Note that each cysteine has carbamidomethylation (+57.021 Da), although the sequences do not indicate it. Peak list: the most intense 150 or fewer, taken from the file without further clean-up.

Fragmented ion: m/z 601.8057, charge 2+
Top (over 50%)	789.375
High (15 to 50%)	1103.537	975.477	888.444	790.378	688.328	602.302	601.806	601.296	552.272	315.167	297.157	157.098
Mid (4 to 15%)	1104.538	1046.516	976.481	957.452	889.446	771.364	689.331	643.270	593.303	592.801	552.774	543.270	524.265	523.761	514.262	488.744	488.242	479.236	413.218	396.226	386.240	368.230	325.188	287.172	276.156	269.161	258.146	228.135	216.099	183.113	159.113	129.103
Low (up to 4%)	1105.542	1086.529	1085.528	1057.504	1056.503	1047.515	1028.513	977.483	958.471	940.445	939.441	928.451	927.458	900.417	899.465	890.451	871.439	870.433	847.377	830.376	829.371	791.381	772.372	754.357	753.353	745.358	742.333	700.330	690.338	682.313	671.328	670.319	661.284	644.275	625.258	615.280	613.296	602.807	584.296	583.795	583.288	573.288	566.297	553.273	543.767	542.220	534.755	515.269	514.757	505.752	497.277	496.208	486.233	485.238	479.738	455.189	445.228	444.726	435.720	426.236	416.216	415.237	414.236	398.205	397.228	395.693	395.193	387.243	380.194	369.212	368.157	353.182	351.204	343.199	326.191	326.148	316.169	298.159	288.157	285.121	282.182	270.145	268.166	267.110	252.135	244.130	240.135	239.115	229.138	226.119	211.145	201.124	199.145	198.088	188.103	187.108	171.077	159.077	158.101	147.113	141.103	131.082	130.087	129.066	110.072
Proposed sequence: VGASVTSSTHEK, near certain
Mods: none | Elemental formula: C49H83N15O20 | Protein match: DNA-directed RNA polymerase III subunit RPC2 (POLR3B, Q9NW08) | Observed mass: 1201.597 Da | Stretches of unproven order: none
Marked peaks:
immonium H 110.072
int(GA) 129.066
a2 129.103
y1-NH3 130.087
int(AS-CO) 131.082
y1 147.113
b2 157.098
b2 iso1 158.101
int(AS) 159.077
int(SV-CO) 159.113
int(VT-H2O) 183.113
int(SV) 187.108
int(GAS-H2O) 198.088
int(VT) 201.124
int(GAS) 216.099
b3 228.135
b3 iso1 229.138
int(TH) 239.115
y2-H2O 258.146
int(HE) 267.110
int(SVT-H2O) 270.145
y2 276.156
a4 287.172
int(SVT) 288.157
b4-H2O 297.157
b4-H2O iso1 298.159
b4 315.167
b4 iso1 316.169
int(STH) 326.148
int(THE) 368.157
a5 386.240
a5 iso1 387.243
y7^2+ 395.193
y7^2+ iso1 395.693
b5-H2O 396.226
b5-H2O iso1 397.228
y3 413.218
b5 414.236
b5 iso1 415.237
y8-H2O^2+ 435.720
y8^2+ 444.726
y8^2+ iso1 445.228
int(STHE) 455.189
y9-H2O^2+ 479.236
y9-H2O^2+ iso1 479.738
y9^2+ 488.242
y9^2+ iso1 488.744
b6-H2O 497.277
y4 514.262
y10-H2O^2+ 514.757
y4 iso1 515.269
y10^2+ 523.761
y10^2+ iso1 524.265
y11-H2O^2+ 543.270
y11-H2O^2+ iso1 543.767
y11^2+ 552.272
y11^2+ iso1 552.774
y11^2+ iso2 553.273
y5-H2O 583.288
precursor-H2O^2+ 592.801
precursor-H2O^2+ iso1 593.303
precursor^2+ 601.806
y6-H2O 670.319
y6-H2O iso1 671.328
y6 688.328
y6 iso1 689.331
y6 iso2 690.338
y7-H2O 771.364
y7-H2O iso1 772.372
y7 789.375
y7 iso1 790.378
y7 iso2 791.381
y8-H2O 870.433
y8-H2O iso1 871.439
y8 888.444
y8 iso1 889.446
y8 iso2 890.451
a10 899.465
b10 927.458
y9 975.477
y9 iso1 976.481
y9 iso2 977.483
y10-H2O 1028.513
y10 1046.516
y10 iso1 1047.515
b11 1056.503
b11 iso1 1057.504
y11-H2O 1085.528
y11-H2O iso1 1086.529
y11 1103.537
y11 iso1 1104.538
y11 iso2 1105.542

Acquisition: The sample was obtained from Homo sapiens. Peptide fragmentation: HCD.